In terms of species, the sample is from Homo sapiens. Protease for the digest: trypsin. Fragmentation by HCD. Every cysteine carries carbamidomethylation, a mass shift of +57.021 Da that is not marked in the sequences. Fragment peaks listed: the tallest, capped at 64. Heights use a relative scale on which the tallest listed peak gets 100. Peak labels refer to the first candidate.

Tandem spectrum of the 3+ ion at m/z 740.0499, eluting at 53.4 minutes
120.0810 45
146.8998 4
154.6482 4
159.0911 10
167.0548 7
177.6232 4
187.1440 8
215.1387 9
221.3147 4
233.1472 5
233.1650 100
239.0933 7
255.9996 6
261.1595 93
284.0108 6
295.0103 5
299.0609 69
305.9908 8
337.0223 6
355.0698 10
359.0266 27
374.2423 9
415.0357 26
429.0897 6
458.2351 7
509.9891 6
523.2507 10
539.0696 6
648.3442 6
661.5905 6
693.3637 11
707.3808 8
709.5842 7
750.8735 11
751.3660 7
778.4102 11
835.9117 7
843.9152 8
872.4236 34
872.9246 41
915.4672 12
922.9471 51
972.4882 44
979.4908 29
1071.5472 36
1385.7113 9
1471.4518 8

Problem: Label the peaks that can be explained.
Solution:
ion	m/z
a2	233.1650
b2	261.1595
y17^2	922.9471
Imm-F	120.0810
y9	972.4882
y16^2+i	872.9246
y10	1071.5472
y16^2	872.4236
y18^2	979.4908
y8	915.4672
y13^2	693.3637
y7	778.4102
y14^2	750.8735
y4	523.2507
Imm-W	159.0911
b3	374.2423
internal-LT	215.1387
y13	1385.7113
y15^2	843.9152
internal-LT-28	187.1440
y8^2	458.2351

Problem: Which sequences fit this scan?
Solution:
1) LFLTGWDSNIVGHAALNFDK - very strong

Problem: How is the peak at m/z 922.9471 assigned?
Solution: The peak at m/z 922.9471 is the ion y17^2, which here means the last 17 residues (TGWDSNIVGHAALNFDK), charge 2+.

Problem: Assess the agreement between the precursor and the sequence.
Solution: The error is +2.7 ppm relative to the theoretical m/z of 740.0479.

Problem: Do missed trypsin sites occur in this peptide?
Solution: None were missed.